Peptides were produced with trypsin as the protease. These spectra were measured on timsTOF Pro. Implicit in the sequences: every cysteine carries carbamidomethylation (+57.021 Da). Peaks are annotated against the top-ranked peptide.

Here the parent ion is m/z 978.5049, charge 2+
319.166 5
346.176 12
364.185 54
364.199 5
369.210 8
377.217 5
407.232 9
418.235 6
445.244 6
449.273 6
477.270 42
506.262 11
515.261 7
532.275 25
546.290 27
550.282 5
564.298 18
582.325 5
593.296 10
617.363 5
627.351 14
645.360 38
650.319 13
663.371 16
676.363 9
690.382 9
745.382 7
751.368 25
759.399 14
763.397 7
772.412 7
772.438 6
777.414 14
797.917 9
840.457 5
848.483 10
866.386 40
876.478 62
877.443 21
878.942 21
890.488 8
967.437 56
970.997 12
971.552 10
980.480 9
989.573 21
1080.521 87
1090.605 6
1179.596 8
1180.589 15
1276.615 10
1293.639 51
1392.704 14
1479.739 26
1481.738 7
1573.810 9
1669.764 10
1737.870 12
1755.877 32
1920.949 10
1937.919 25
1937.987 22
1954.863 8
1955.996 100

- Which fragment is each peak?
  y3 (377.217); y4 (506.262); y5 (593.296); y6 (650.319); y7 (751.368); y8 (866.386); y9 (967.437); y10 (1080.521); y11 (1179.596); y12 (1293.639); y13 (1392.704); y14 (1479.739); y16 (1755.877); b3 (364.185); b4 (477.270); b5 (564.298); b6 (663.371); b7 (777.414); b8 (876.478); b9 (989.573); b10 (1090.605); y12-NH3 (1276.615); y16-H2O (1737.870); b3-H2O (346.176); b5-H2O (546.290); b6-H2O (645.360); b7-H2O (759.399); b9-H2O (971.552); a4 (449.273); a8 (848.483); p (1955.996)

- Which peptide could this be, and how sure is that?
  SLYISVNVLTDTGSEMVK
Estimated confidence: 99%

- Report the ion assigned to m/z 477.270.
  m/z 477.270: b4, the first 4 residues (SLYI), charge 1+.

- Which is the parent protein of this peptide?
  Complement component C3-4 (Q9DDV9, Oncorhynchus mykiss), residues 271 to 288 (shared; other genes: 9).

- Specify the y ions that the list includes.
  y3, y4, y5, y6, y7, y8, y9, y10, y11, y12, y13, y14 and y16.